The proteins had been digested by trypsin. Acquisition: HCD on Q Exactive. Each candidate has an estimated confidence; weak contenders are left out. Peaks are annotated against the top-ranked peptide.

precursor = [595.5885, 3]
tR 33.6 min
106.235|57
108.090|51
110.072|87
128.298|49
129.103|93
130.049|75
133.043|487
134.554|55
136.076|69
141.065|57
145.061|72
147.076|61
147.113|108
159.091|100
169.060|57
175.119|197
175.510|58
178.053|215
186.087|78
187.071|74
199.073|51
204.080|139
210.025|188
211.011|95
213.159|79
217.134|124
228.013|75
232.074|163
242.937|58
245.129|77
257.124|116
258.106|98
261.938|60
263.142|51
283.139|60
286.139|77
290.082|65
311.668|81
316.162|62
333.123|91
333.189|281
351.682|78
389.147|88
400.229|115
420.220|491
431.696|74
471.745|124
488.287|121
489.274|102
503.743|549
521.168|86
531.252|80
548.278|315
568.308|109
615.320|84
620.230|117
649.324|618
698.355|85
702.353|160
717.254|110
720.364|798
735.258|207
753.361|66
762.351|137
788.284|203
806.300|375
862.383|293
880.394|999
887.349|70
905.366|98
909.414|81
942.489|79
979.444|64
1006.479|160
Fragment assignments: {"y1": 175.119, "y3": 333.189, "y4": 420.220, "y5": 548.278, "y6": 649.324, "y7": 720.364, "y8": 880.394, "b2": 145.061, "b5": 521.168, "b6": 620.230, "b7": 735.258, "b8": 806.300, "b9": 905.366, "y3-17": 316.162, "y5-17": 531.252, "y7-18": 702.353, "y7-18^2": 351.682, "y8-18": 862.383, "y8-18^2": 431.696, "b7-18": 717.254, "b8-18": 788.284, "b9-18": 887.349, "internal-DA": 187.071, "internal-C[Carbamidomethyl]A-28": 204.080, "internal-C[Carbamidomethyl]A": 232.074, "internal-VDA": 286.139, "internal-C[Carbamidomethyl]E": 290.082, "internal-C[Carbamidomethyl]AT": 333.123, "internal-C[Carbamidomethyl]EV": 389.147, "imm(C(cam))": 133.043}
Candidates, best first:
- SGSC[Carbamidomethyl]EVDAVC[Carbamidomethyl]ATQSGTR	0.99
Chemical formula: C67H113N23O30S2
Theoretical neutral mass: 1783.7465 Da
Intensity explained: 62%
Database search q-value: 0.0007
Specificity: one end was not made by the enzyme
Residues whose order the peaks leave open: S1-G2, S3-E5, G15-T16